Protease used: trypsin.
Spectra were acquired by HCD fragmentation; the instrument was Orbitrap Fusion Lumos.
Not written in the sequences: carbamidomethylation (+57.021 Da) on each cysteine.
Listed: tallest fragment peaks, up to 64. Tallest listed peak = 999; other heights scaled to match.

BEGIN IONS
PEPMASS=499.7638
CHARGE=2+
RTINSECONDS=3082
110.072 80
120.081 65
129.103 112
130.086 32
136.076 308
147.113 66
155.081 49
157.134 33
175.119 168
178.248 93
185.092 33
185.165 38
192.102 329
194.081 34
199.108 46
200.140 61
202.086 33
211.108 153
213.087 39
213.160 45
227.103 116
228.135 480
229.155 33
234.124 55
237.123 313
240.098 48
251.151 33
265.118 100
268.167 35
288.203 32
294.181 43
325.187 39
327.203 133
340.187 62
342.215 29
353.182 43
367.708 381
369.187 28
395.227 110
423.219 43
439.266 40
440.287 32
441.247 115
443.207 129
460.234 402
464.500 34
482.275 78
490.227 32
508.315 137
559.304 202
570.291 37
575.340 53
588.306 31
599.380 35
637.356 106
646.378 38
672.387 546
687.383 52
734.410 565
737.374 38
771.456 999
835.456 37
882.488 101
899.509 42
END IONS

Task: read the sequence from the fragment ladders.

Since the precursor at m/z 499.7638 has charge 2+, its neutral mass is 997.513 Da.

y fragments, read from the C-terminus, starting with one water and one proton (19.018):
y1 147.113: +128.095 = K
y2 294.181: +147.068 = F
y3 395.227: +101.046 = T
y4 508.315: +113.088 = L/I
y5 637.356: +129.041 = E
y6 734.410: +97.054 = P
y7 835.456: +101.046 = T
What remains between the final y ion and the whole peptide (MH+)? 163.06 = Y

The peptide that matches is YTPEITFK, with a calculated mass of 997.512 Da. Telling L from I takes more than these masses.

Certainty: 0.99
Fragment matches: Imm-F = 120.081 | y1-H2O+ = 129.103 | y1-NH3+ = 130.086 | Imm-Y = 136.076 | y1+ = 147.113 | a2+ = 237.123 | b2+ = 265.118 | y2+ = 294.181 | int. PEI = 340.187 | y6++ = 367.708 | y3+ = 395.227 | y4+ = 508.315 | int. PEITF = 588.306 | y5+ = 637.356 | y6+ = 734.410 | y7+ = 835.456
Further peaks fit a co-eluting peptide: VQVLVPGMR [z=2] - y1+ = 175.119 | b2+ = 228.135 | b3+ = 327.203 | b4+ = 440.287 | y4+ = 460.234 | y5+ = 559.304 | y6+ = 672.387 | y7+ = 771.456 | y8+ = 899.509